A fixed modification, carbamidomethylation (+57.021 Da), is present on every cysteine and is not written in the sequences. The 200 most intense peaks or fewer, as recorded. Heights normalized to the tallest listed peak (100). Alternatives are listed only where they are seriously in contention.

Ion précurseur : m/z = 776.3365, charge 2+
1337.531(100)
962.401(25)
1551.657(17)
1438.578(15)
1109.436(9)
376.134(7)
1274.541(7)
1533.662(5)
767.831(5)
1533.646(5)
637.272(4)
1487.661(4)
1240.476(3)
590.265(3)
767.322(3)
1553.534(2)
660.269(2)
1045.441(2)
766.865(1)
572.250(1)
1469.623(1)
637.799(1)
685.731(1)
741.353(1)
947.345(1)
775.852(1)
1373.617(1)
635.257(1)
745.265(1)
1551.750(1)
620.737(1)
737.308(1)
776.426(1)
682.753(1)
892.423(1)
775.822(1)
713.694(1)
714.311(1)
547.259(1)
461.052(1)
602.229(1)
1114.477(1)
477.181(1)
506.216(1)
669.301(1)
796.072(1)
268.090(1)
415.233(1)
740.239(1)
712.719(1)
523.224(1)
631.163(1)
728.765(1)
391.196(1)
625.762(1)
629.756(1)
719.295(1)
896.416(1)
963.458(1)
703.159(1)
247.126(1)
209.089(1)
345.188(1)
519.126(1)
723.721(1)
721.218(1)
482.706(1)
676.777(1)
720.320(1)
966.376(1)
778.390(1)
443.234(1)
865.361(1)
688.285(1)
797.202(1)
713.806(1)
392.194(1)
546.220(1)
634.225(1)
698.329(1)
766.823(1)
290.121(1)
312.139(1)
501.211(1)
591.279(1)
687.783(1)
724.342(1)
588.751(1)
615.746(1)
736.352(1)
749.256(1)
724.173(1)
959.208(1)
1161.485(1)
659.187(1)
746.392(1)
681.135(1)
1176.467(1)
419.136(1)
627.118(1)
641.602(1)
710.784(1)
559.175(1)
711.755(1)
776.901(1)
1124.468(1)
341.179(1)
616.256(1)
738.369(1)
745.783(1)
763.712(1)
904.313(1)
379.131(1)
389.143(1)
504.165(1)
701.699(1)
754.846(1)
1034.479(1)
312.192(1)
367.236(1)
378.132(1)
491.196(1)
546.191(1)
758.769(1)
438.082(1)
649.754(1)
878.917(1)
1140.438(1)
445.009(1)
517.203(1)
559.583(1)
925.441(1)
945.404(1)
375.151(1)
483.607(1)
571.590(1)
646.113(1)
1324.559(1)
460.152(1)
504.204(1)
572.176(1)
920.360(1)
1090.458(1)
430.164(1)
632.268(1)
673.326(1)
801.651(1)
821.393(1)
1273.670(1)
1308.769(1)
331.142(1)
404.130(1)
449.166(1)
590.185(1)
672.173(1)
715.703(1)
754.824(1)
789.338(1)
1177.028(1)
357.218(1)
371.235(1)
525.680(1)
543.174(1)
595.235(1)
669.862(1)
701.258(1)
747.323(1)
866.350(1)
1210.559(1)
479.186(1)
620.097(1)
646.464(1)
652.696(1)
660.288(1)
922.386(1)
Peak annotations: y3 +SER (391.196); y4 +D (506.216); y5 +E (635.257); y8 +PET (962.401); y9 +M[Oxidation] (1109.436); y10 +M (1240.476); y10^2 (620.737); y11 +P (1337.531); y12 +T (1438.578); b3 +ITP (312.192); b4 +M (443.234); b5 +M[Oxidation] (590.265); b10 (1161.485); y9-CH4SO (1045.441); y9-H2O^2 (546.220); y12-H2O^2 (710.784); b5-H2O (572.250); b6-H2O (669.301); a4 (415.233); precursor-H2O^2 (767.322); precursor (1551.657); internal PMM[Oxidation] (376.134); internal TPMM[Oxidation] (477.181); internal PMM[Oxidation]PE (602.229)
Rank 1: ITPMM[Oxidation]PETEDSER
Match confidence: almost certain
Modifications: oxidation on M5
Chemical formula: C62H102N16O26S2
Theoretical neutral mass: 1550.6593 Da
Precursor error: -0.5 ppm
Share of listed intensity explained: 65%
Bonds covered: 8 of 12
Measured neutral mass: 1550.658 Da
Residues whose order the peaks leave open: P6-T8, S11-R13

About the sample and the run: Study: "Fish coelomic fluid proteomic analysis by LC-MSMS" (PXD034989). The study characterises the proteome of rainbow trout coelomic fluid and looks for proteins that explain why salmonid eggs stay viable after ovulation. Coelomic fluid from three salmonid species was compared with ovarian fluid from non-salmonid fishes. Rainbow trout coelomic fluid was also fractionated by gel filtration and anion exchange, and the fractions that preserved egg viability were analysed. Digestion was done with trypsin. The peptides were measured on timsTOF Pro.